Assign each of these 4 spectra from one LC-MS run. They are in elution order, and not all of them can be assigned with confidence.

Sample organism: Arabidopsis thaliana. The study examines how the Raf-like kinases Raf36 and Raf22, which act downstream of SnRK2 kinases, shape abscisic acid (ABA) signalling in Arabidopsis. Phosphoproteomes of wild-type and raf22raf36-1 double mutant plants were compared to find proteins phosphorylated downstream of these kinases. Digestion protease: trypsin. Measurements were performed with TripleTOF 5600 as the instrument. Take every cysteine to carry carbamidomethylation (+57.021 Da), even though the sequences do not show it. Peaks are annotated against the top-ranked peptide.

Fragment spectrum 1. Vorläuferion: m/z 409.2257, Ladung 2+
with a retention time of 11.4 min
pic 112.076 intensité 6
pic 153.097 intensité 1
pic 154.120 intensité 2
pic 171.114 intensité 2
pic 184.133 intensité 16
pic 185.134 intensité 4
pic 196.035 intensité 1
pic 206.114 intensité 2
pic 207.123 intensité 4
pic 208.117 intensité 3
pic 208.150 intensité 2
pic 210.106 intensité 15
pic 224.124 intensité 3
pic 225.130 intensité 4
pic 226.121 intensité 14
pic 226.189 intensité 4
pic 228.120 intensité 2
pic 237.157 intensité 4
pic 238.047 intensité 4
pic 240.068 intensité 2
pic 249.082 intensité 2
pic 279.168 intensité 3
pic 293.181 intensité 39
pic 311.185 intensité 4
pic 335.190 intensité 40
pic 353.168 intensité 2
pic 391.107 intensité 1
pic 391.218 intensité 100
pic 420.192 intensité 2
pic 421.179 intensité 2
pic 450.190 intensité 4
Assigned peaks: no assignments
Ranked matches: unassigned

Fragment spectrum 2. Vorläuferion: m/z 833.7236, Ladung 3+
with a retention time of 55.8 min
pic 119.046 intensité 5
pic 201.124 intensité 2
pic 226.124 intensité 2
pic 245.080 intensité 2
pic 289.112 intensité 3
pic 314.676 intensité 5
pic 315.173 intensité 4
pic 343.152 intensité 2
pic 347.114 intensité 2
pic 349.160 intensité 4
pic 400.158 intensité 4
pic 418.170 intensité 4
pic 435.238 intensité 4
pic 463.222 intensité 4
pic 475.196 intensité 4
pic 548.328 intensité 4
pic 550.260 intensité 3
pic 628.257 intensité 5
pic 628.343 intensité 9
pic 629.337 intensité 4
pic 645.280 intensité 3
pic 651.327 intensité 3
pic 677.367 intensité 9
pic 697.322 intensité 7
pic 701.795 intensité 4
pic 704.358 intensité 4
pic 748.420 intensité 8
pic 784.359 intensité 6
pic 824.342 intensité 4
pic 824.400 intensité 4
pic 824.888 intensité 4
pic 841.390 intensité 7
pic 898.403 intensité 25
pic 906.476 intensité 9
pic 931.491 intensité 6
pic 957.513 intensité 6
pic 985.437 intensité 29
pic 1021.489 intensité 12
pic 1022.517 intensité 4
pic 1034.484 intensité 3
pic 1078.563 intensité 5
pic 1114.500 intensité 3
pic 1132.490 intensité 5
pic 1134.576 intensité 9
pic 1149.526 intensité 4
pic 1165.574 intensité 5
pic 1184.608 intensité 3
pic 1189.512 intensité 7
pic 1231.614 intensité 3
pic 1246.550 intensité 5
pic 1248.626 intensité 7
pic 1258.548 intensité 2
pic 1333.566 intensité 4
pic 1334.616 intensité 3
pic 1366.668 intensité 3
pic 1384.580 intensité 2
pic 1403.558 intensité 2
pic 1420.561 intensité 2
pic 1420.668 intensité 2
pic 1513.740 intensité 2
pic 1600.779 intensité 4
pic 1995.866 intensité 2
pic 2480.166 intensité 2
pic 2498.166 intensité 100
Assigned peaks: no assignments
Ranked matches: none found

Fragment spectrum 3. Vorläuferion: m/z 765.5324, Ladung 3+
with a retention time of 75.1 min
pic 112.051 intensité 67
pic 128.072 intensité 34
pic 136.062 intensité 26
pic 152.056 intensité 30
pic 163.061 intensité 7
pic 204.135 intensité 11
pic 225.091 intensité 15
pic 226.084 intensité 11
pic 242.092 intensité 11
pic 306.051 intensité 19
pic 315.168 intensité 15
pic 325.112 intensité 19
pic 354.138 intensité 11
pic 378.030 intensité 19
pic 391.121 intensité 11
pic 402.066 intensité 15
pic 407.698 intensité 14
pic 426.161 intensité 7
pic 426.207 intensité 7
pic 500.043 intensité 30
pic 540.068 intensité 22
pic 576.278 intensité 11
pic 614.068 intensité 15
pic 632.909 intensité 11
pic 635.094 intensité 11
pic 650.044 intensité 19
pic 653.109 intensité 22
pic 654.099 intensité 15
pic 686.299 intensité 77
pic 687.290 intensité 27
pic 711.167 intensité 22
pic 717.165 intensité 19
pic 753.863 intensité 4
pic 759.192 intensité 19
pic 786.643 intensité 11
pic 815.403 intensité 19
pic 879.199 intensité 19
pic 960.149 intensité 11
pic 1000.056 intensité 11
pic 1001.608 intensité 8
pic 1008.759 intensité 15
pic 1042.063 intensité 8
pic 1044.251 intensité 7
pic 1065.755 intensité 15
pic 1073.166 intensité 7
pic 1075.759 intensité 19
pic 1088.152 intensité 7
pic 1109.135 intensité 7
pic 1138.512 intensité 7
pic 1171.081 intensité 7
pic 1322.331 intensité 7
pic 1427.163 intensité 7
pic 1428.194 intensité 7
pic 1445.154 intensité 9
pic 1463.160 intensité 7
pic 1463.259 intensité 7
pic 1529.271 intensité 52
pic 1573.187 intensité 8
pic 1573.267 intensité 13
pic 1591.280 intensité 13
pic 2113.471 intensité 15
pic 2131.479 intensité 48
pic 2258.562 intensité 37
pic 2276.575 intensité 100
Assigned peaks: no assignments
Ranked matches: no confident match

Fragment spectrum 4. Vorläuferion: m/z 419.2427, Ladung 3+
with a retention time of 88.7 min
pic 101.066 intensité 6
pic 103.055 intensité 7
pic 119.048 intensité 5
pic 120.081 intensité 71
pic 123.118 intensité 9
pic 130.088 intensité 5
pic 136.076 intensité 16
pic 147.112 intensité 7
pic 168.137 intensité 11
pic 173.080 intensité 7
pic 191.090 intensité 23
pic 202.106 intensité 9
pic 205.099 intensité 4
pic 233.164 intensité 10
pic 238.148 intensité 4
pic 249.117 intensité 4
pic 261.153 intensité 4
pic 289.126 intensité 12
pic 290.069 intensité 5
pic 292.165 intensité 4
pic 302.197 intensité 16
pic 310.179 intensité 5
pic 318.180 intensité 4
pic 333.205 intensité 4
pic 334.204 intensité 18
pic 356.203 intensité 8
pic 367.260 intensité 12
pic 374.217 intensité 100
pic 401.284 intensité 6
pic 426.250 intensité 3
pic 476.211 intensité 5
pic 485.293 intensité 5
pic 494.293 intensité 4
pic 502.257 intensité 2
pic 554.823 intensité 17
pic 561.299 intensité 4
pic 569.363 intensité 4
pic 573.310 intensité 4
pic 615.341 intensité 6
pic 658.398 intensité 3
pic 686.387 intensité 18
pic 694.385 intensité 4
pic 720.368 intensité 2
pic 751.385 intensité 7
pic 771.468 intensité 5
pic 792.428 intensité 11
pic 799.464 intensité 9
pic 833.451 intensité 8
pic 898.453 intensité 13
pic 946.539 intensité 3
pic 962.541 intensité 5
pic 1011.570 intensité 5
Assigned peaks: no assignments
Ranked matches: none found